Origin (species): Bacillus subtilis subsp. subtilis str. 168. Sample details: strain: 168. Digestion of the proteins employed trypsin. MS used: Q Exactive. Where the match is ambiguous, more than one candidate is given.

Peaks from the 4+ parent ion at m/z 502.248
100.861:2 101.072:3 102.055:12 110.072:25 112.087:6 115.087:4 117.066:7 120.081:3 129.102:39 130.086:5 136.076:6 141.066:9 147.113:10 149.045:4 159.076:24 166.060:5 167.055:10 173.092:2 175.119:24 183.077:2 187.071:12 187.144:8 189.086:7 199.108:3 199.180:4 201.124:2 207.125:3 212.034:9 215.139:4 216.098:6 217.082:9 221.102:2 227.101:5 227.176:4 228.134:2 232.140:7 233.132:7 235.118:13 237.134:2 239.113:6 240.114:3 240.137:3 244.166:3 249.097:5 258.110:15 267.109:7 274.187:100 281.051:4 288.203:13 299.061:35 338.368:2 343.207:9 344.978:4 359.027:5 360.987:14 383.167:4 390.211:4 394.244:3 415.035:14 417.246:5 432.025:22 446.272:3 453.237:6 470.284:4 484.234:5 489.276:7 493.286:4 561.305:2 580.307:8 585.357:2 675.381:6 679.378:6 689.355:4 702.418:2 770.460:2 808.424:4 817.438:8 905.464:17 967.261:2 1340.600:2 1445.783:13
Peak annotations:
- 175.119: y1
- 288.203: y2
- 417.246: y3
- 580.307: y4
- 679.378: y5
- 808.424: y6
- 905.464: y7
- 453.237: y7²⁺
- 117.066: a2
- 101.072: immonium Q
- 102.055: immonium E
- 110.072: immonium H
- 112.087: immonium R-NH3
- 136.076: immonium Y
Assignment: GSEHPHEAQKPEVYELR 90%
Modifications: none
Theoretical neutral mass: 2004.9654 Da
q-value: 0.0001
Taxon: Bacillus subtilis
Measured neutral mass: 2004.963 Da